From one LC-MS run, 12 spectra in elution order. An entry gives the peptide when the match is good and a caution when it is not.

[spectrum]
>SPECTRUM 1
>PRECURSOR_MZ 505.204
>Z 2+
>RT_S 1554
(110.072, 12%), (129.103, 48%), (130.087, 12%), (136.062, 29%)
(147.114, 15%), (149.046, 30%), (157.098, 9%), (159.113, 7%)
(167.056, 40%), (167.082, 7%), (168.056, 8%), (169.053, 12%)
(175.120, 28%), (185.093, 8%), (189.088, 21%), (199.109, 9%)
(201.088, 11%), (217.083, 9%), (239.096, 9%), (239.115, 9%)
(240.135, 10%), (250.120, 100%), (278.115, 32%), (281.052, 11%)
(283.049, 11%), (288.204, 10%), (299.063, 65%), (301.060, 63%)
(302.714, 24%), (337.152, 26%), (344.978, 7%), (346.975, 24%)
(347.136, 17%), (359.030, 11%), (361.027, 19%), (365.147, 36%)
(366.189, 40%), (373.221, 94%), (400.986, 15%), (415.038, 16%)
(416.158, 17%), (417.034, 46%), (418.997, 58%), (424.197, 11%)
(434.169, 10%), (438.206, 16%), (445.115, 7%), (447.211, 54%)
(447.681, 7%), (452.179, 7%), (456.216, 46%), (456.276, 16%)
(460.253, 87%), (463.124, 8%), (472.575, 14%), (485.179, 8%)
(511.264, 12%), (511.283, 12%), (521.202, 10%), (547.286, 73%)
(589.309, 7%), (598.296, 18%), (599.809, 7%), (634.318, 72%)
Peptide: [Gln->pyro-Glu]-QS[Phospho]PSSSPTR
Confidence in the match: 99%
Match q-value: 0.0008
Neutral mass: 1008.393 Da
Matched peaks: y1 at 175.120; b3-H3PO4 at 278.115; b4-H3PO4 at 365.147; y7 2+ at 366.189; y3 at 373.221; b4-H2O at 445.115; b5-H3PO4 at 452.179; precursor-H3PO4 2+ at 456.216; y4 at 460.253; b4 at 463.124; y5 at 547.286; y6 at 634.318

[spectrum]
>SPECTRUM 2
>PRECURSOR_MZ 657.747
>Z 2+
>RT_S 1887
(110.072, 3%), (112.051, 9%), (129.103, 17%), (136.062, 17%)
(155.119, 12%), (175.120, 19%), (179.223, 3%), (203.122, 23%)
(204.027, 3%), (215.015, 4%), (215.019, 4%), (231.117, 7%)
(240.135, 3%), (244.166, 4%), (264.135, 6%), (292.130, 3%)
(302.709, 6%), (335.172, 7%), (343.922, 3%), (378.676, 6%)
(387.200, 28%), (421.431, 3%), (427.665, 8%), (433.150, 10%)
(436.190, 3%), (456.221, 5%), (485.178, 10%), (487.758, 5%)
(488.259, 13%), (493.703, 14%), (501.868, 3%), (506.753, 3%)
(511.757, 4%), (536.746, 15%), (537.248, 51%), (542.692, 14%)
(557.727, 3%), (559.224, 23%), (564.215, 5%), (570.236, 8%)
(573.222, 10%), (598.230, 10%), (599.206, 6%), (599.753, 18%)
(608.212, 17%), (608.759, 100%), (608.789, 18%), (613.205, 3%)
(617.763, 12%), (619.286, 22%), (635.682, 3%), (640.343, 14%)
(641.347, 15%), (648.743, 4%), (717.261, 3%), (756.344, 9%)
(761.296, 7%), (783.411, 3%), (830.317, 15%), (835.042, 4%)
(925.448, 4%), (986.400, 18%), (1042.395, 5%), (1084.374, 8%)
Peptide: VMDDHYS[Phospho]PDR
Confidence in the match: 99%
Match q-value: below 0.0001
Neutral mass: 1313.479 Da
Matched peaks: immonium H at 110.072; y1 at 175.120; a2 at 203.122; b2 at 231.117; y6-H3PO4 2+ at 378.676; y3 at 387.200; y6 2+ at 427.665; y7-H3PO4 2+ at 436.190; y4-H3PO4 at 456.221; y7 2+ at 485.178; y8-H3PO4 2+ at 493.703; y8 2+ at 542.692; y9-H3PO4 2+ at 559.224; a5 at 570.236; b5 at 598.230; y9-H2O 2+ at 599.206; y9 2+ at 608.212; precursor-H3PO4 2+ at 608.759; y5-H3PO4 at 619.286; precursor-H2O 2+ at 648.743; y5 at 717.261; y6-H3PO4 at 756.344; b6 at 761.296; b7-H3PO4 at 830.317; y8-H3PO4 at 986.400; b9-H3PO4 at 1042.395; y8 at 1084.374

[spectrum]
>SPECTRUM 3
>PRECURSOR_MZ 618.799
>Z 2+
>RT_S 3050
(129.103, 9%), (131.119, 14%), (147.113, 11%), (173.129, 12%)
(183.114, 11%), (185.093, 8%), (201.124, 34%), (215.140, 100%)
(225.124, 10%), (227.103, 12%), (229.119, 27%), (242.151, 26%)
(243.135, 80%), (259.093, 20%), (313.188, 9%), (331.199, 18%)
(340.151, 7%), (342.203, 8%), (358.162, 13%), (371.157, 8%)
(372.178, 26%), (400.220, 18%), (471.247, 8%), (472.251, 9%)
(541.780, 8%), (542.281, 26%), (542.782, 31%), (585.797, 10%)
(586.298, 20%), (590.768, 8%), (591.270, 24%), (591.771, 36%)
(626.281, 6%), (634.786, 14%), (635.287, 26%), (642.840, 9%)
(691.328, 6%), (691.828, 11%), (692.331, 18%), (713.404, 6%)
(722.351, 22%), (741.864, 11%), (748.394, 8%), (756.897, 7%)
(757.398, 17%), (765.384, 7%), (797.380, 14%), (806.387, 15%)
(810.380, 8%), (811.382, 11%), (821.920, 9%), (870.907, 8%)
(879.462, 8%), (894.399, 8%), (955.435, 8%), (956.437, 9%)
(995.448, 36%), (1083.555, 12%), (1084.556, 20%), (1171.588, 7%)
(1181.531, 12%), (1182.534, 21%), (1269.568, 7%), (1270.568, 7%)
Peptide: LQTGDPTS[Phospho]PIK
Confidence in the match: 75%
Close rivals: LQTGDPT[Phospho]SPIK (10%)
These differ only in where the modification sits.
Neutral mass: 1235.583 Da
Matched peaks, assuming the first: y1-H2O at 129.103; y1 at 147.113; b2-NH3 at 225.124; b2 at 242.151; b4 at 400.220; y6 at 722.351; y8 at 894.399; y9 at 995.448

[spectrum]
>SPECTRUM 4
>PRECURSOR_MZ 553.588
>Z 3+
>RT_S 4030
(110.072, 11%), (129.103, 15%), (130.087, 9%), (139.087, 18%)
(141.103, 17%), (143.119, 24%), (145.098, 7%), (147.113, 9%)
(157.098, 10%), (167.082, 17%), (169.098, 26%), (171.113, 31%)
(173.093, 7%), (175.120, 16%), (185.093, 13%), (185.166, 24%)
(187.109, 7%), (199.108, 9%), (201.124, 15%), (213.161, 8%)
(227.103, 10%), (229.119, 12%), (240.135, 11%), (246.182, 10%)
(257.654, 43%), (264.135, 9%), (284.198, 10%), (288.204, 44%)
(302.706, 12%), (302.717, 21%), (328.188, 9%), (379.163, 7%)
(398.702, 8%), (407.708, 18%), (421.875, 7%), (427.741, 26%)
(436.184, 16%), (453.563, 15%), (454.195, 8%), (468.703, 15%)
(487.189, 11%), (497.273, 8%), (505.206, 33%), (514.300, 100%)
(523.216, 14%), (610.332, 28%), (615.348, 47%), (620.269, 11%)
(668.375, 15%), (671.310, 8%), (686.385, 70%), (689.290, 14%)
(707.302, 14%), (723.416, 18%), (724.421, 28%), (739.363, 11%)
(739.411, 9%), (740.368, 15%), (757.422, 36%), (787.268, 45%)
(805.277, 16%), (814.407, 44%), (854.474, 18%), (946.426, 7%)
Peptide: SPS[Phospho]PPDGSPAATPEIR
Confidence in the match: 55%
Close rivals: S[Phospho]PSPPDGSPAATPEIR (35%)
These differ only in where the modification sits.
Neutral mass: 1657.742 Da
Matched peaks, assuming the first: int. PA-CO at 141.103; int. AT-CO at 145.098; a2 at 157.098; b2-H2O at 167.082; int. PA at 169.098; int. TP-CO at 171.113; int. AT at 173.093; y1 at 175.120; b2 at 185.093; int. TP at 199.108; int. PE at 227.103; int. PAA at 240.135; y4 2+ at 257.654; y2 at 288.204; y8 2+ at 427.741; int. PPDGS at 454.195; y4-NH3 at 497.273; y4 at 514.300; y5 at 615.348; b7-H3PO4 at 620.269; y6-H2O at 668.375; y6 at 686.385; b8-H3PO4 at 707.302; y7-H2O at 739.411; y7 at 757.422; b8-H2O at 787.268; b8 at 805.277; y8 at 854.474; b11-H3PO4 at 946.426

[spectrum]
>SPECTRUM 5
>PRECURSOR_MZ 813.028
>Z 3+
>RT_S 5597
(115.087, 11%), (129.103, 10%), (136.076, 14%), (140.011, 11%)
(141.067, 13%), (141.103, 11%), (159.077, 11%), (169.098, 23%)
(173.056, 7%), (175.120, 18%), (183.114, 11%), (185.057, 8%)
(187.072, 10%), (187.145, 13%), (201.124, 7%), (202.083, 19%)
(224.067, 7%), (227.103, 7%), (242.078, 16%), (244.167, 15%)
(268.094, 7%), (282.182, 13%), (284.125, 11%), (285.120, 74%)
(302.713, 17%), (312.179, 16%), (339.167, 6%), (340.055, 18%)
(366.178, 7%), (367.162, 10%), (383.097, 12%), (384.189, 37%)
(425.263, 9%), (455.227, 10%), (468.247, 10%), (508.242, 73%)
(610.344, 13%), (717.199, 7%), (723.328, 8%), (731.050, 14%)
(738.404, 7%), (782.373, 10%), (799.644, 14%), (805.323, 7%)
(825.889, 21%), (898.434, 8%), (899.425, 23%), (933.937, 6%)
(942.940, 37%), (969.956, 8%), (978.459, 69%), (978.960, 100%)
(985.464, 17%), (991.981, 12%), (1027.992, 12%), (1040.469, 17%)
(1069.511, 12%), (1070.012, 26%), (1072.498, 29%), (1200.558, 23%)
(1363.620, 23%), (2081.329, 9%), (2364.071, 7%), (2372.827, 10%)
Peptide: SNT[Phospho]VASFSSLYQSSC[Carbamidomethyl]QGQLHR
Confidence in the match: 99%
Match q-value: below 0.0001
Neutral mass: 2436.062 Da
Matched peaks: immonium Y at 136.076; int. AS-H2O at 141.067; int. AS at 159.077; y1 at 175.120; int. SL-H2O at 183.114; b2-NH3 at 185.057; int. SL at 201.124; b2 at 202.083; b3-H3PO4 at 285.120; y2 at 312.179; b3 at 383.097; b4-H3PO4 at 384.189; y3 at 425.263; b5-H3PO4 at 455.227; y5 at 610.344; y6 at 738.404; y13 2+ at 782.373; y14 2+ at 825.889; y7 at 898.434; y15 2+ at 899.425; y16-H2O 2+ at 933.937; y16 2+ at 942.940; y17 2+ at 978.459; y17 2+ iso1 at 978.960; y8 at 985.464; y18 2+ at 1027.992; y19-H3PO4 2+ at 1069.511; y19-H3PO4 2+ iso1 at 1070.012; y9 at 1072.498; y10 at 1200.558; y11 at 1363.620

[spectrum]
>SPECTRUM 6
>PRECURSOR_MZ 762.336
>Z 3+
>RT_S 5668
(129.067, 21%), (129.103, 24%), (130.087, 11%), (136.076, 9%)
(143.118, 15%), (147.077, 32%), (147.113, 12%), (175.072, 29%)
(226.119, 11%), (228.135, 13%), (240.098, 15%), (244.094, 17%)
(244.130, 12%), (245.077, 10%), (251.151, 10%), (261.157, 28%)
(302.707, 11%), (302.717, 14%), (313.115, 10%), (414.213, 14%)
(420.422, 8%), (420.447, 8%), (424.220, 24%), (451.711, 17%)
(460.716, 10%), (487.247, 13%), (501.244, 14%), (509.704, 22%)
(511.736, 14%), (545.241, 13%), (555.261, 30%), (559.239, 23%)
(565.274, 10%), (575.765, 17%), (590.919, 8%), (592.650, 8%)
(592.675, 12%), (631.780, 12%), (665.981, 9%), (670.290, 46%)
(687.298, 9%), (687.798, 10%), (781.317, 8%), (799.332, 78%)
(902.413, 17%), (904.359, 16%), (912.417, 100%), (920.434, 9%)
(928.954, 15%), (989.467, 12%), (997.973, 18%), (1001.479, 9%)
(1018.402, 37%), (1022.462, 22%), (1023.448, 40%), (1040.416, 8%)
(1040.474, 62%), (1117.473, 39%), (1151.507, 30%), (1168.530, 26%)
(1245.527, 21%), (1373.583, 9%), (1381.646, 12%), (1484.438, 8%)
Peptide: SSSS[Phospho]PQHLNVQQLEDMYNK
Confidence in the match: 70%
Close rivals: SSS[Phospho]SPQHLNVQQLEDMYNK (25%)
These differ only in where the modification sits.
Neutral mass: 2283.986 Da
Matched peaks, assuming the first: y1-H2O at 129.103; y1-NH3 at 130.087; immonium Y at 136.076; a2 at 147.077; y1 at 147.113; b2 at 175.072; int. PQ at 226.119; int. LN at 228.135; b3-H2O at 244.094; y2-NH3 at 244.130; int. ED at 245.077; int. HL at 251.151; y2 at 261.157; y3 at 424.220; b9-H3PO4 2+ at 460.716; b9 2+ at 509.704; y8-H2O 2+ at 511.736; y4 at 555.261; b10 2+ at 559.239; y9-H2O 2+ at 575.765; y5 at 670.290; b12 2+ at 687.298; b12 2+ iso1 at 687.798; y6-H2O at 781.317; y6 at 799.332; b8 at 904.359; y7 at 912.417; y15 2+ at 928.954; b9 at 1018.402; y8-H2O at 1022.462; y8-NH3 at 1023.448; y8 at 1040.474; b10 at 1117.473; y9-NH3 at 1151.507; y9 at 1168.530; b11 at 1245.527; b12 at 1373.583; y11 at 1381.646

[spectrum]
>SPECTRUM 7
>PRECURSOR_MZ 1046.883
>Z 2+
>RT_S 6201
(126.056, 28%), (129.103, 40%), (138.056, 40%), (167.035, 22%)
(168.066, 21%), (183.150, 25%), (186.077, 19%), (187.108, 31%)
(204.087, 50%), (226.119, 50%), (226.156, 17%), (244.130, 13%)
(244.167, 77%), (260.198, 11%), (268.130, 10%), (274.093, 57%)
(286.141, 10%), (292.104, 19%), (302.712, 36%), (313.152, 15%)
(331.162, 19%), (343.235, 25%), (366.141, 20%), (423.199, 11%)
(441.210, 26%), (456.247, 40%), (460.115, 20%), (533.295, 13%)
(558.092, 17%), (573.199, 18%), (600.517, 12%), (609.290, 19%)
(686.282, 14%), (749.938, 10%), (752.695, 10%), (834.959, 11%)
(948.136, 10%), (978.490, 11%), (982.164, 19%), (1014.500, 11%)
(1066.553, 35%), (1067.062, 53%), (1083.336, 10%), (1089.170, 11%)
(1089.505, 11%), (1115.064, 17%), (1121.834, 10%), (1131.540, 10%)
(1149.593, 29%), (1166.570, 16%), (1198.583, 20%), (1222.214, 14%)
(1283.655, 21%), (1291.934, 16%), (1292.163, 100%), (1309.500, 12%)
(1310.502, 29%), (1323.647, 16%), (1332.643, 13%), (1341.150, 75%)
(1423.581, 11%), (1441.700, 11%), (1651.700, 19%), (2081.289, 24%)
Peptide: S[Phospho]C[Carbamidomethyl]DDLLNDDC[Carbamidomethyl]DSFPDPK
Confidence in the match: 90%
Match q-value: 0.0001
Neutral mass: 2091.751 Da
Matched peaks: y1-H2O at 129.103; y2-H2O at 226.156; y2 at 244.167; y4 at 456.247; b4-H3PO4 at 460.115; b4 at 558.092; b5-H3PO4 at 573.199; b6-H3PO4 at 686.282; y11 at 1309.500

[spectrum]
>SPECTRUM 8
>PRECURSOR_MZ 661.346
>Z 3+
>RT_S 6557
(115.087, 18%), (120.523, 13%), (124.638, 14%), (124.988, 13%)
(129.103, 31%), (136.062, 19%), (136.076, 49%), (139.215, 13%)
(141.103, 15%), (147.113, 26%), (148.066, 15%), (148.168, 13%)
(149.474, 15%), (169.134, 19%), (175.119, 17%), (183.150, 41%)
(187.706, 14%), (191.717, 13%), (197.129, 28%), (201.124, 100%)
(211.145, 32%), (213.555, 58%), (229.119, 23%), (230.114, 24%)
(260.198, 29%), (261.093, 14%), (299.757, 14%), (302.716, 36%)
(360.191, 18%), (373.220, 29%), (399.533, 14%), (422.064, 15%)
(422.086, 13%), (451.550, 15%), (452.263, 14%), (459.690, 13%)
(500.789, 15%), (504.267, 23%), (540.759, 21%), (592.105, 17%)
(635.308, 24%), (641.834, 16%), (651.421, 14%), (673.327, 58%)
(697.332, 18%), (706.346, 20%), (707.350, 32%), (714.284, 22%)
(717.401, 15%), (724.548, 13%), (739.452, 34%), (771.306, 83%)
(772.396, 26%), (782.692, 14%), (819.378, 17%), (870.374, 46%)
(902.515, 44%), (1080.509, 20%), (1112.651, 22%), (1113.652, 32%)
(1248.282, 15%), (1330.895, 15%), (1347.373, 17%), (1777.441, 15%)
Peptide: GKPIFPVYPLVGSSS[Phospho]PTR
Confidence in the match: 70%
Close rivals: GKPIFPVYPLVGSS[Phospho]SPTR (10%); GKPIFPVYPLVGS[Phospho]SSPTR (10%)
These differ only in where the modification sits.
Neutral mass: 1981.016 Da
Matched peaks, assuming the first: immonium Y at 136.076; y1 at 175.119; int. PVY at 360.191; y3 at 373.220; y10 2+ at 540.759; y7-H3PO4 at 673.327; y6 at 714.284; int. PIFPVY at 717.401; b7 at 739.452; y7 at 771.306; y8-H3PO4 at 772.396; y8 at 870.374; b8 at 902.515; y10 at 1080.509; b10 at 1112.651

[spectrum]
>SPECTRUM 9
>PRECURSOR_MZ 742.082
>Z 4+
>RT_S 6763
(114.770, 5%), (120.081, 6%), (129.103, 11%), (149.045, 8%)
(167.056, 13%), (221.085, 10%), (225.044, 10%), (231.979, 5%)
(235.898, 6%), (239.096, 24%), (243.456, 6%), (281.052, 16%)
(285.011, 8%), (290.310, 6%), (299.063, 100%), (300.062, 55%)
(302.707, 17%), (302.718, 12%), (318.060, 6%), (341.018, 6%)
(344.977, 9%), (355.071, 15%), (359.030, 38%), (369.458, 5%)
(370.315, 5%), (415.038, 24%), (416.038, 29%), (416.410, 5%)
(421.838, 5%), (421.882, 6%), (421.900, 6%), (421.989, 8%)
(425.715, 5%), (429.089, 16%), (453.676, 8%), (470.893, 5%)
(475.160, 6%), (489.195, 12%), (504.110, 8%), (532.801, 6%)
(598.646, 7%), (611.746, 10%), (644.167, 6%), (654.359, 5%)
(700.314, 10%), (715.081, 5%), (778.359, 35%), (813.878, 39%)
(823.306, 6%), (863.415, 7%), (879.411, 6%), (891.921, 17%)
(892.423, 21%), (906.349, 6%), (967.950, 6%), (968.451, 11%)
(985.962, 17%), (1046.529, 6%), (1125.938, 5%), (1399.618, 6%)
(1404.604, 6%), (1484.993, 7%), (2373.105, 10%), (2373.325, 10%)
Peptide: QS[Phospho]PVAMETASTGVAGVSSAMDHTFSTTSK
Confidence in the match: 90%
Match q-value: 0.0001
Neutral mass: 2964.299 Da
Matched peaks: immonium F at 120.081; y1-H2O at 129.103; b4-NH3 at 475.160; y13 2+ at 700.314; y15 2+ at 778.359; y16 2+ at 813.878; b7 at 823.306; y17 2+ at 863.415; y18 2+ at 891.921; y18 2+ iso1 at 892.423; b8-H2O at 906.349; y20 2+ at 985.962; y13 at 1399.618

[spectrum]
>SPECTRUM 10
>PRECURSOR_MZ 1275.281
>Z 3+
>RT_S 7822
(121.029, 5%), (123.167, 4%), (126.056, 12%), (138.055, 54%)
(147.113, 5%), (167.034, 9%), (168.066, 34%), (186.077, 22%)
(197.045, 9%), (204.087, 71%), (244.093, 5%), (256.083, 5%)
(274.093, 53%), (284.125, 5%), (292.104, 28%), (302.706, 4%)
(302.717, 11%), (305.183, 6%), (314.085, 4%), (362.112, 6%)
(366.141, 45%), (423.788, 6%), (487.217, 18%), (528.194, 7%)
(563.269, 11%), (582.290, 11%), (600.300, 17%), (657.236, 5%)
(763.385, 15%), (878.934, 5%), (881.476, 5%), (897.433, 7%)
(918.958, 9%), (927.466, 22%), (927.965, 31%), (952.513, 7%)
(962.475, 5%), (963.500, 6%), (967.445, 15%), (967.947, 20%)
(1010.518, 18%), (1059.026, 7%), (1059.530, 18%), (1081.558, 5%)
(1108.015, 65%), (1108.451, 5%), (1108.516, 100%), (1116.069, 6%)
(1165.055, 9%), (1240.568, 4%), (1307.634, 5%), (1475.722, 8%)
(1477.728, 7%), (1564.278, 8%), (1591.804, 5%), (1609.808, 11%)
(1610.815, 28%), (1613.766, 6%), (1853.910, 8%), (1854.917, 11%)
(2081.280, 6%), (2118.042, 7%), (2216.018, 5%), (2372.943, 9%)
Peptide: DQTAALPLAAEETANLPPS[Phospho]PPPSPASEQTVTVEEASK
Confidence in the match: 85%
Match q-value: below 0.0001
Neutral mass: 3822.821 Da
Matched peaks: y1 at 147.113; b2 at 244.093; y3 at 305.183; int. PPS[Phospho] at 362.112; b5 at 487.217; y5 at 563.269; b6-H2O at 582.290; b6 at 600.300; y7 at 763.385; y17 2+ at 878.934; b9 at 881.476; y18-NH3 2+ at 918.958; y18 2+ at 927.466; y18 2+ iso1 at 927.965; b10 at 952.513; y9 at 963.500; y21-H3PO4 2+ at 1059.026; y21-H3PO4 2+ iso1 at 1059.530; b11 at 1081.558; y21 2+ at 1108.015; y21 2+ iso1 at 1108.516; y12 at 1307.634; y14 at 1475.722; b16-H2O at 1591.804; b16 at 1609.808; y18 at 1853.910; y36 2+ at 1854.917

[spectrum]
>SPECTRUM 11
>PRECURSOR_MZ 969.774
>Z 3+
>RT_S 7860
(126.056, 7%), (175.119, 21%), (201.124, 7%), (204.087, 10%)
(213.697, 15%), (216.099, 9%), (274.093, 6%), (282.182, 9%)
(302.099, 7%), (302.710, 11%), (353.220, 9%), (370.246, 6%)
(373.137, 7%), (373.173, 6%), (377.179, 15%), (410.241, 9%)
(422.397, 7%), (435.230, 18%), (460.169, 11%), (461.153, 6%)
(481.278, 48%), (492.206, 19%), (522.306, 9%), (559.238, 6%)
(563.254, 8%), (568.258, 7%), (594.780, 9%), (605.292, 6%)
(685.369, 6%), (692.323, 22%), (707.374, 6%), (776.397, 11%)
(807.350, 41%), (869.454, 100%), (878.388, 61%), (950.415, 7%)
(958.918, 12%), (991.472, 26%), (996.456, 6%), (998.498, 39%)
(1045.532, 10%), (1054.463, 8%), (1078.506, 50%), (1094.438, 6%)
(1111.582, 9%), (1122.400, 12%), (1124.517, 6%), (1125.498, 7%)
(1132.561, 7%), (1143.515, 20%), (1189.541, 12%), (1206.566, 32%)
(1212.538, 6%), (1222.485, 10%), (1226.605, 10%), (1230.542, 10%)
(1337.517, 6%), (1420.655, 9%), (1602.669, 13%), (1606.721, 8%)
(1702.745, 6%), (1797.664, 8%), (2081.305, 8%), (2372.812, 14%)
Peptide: APLAQPES[Phospho]PTASAGEDVQSLADSLDSDR
Confidence in the match: 98%
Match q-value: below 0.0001
Neutral mass: 2906.300 Da
Matched peaks: y1 at 175.119; int. SL at 201.124; int. QS at 216.099; b3 at 282.182; int. GED at 302.099; b4 at 353.220; int. AGED at 373.137; y3 at 377.179; int. PLAQ at 410.241; b5 at 481.278; y4 at 492.206; y11-H2O 2+ at 594.780; y5 at 605.292; y6 at 692.323; b7 at 707.374; b8-H3PO4 at 776.397; y7 at 807.350; y8 at 878.388; y9 at 991.472; b11-H3PO4 at 1045.532; b10-H2O at 1054.463; y10 at 1078.506; b11-H2O at 1125.498; b12-H3PO4 at 1132.561; b11 at 1143.515; y11-NH3 at 1189.541; y11 at 1206.566; b12-H2O at 1212.538; b12 at 1230.542; y13 at 1420.655; b16 at 1602.669; y15 at 1606.721

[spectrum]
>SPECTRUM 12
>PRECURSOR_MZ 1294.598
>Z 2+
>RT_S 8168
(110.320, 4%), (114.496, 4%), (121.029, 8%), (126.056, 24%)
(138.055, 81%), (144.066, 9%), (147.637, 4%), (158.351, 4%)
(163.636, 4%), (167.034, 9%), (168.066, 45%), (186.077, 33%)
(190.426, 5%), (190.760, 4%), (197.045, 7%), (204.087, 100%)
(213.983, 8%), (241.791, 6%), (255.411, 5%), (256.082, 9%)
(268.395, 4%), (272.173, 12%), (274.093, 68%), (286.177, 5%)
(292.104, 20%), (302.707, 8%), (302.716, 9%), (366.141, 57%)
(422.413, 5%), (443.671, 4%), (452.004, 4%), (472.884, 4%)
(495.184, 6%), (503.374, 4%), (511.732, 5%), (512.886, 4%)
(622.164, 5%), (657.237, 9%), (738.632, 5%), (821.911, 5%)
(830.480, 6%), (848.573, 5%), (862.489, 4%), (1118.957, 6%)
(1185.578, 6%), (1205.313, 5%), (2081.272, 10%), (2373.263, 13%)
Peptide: LATLFGGPADTGFLNQGDTWSS[Phospho]PR
Confidence in the match: 50%
Close rivals: LATLFGGPADTGFLNQGDTWS[Phospho]SPR (5%)
These differ only in where the modification sits.
Neutral mass: 2587.181 Da
Matched peaks, assuming the first: y2 at 272.173; b3 at 286.177

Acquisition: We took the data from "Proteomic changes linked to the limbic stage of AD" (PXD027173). Sample origin: Homo sapiens. Recorded for this sample: material: brain tissue, perirhinal cortex; clinical group: Alzheimer's disease (Braak stage III-IV); extract: Fe(III)-IMAC phosphopeptide enrichment. Protein cleavage by trypsin. Spectra were recorded on Q Exactive HF using HCD fragmentation.